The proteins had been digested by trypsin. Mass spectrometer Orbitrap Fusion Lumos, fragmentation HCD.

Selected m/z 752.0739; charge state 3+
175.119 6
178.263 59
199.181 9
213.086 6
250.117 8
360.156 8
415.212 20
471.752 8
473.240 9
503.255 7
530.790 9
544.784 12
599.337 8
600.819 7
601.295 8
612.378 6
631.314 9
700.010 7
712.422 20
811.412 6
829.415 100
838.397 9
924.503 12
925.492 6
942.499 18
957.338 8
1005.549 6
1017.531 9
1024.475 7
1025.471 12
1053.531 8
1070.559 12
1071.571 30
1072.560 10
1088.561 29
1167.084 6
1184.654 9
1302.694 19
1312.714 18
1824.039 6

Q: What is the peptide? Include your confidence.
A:
* KEDLILPDFLQLPTQGPSSR, probability 99%

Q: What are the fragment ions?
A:
y1+ 175.12
PD internal 213.09
PDF internal 360.16
y8++ 415.21
y9++ 471.75
LPDF internal 473.24
y5+ 503.26
b5+ 599.34
PDFLQ internal 601.30
y6+ 631.31
b6+ 712.42
y8-H2O+ 811.41
y8+ 829.42
b8+ 924.50
y9+ 942.50
y10-NH3+ 1053.53
y10+ 1070.56
b9+ 1071.57
b10+ 1184.65
b11+ 1312.71

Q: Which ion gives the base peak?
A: The signal at m/z 829.415 corresponds to y8+, namely the last 8 residues (PTQGPSSR), charge 1+.